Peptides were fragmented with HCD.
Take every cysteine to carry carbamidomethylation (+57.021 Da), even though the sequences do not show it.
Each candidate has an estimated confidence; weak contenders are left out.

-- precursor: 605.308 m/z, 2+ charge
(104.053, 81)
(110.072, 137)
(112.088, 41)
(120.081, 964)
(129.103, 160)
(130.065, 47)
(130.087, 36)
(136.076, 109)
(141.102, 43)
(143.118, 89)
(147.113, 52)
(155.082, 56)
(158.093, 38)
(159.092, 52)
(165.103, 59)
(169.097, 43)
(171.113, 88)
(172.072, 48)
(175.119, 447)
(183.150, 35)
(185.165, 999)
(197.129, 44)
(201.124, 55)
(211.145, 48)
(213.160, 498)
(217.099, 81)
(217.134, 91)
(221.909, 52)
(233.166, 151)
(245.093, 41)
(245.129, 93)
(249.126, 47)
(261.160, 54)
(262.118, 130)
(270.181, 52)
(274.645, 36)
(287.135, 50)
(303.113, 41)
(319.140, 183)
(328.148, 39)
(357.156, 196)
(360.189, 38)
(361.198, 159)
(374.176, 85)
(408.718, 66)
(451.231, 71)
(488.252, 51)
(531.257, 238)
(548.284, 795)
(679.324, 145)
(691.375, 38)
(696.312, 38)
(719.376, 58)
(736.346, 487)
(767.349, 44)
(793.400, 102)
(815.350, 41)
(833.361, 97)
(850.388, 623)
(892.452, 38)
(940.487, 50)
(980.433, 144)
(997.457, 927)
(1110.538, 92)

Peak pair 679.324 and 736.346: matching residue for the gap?
Here the gap is 57.022, a match for glycine (G) with its residue mass of 57.021.

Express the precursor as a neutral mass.
The calculation (m/z − 1.00728) × 2 returns 1208.601 Da.

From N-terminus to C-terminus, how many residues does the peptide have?
The peptide is 10 residues long.

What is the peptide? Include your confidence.
VLFNGMPFER (99%)

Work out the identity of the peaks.
imm M	104.053
imm R-NH3	112.088
imm F	120.081
y(1)-NH3	158.093
internal NG	172.072
y(1)	175.119
a(2)	185.165
b(2)	213.160
internal PF-CO	217.134
internal LF-CO	233.166
internal PF	245.129
internal LF	261.160
internal FN	262.118
y(2)-NH3	287.135
internal NGM	303.113
internal FNG	319.140
y(3)	451.231
y(4)-NH3	531.257
y(4)	548.284
y(5)	679.324
y(6)	736.346
y(7)-NH3	833.361
y(7)	850.388
y(8)-NH3	980.433
y(8)	997.457
y(9)	1110.538

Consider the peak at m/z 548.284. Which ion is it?
The signal at m/z 548.284 is annotated y(4): the last 4 residues (PFER), charge 1+.

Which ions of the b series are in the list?
b2.

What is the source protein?
UDP-glucose:glycoprotein glucosyltransferase 1 (UGGT1, Q9NYU2), residues 634 to 643.

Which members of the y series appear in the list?
y1, y3, y4, y5, y6, y7, y8 and y9.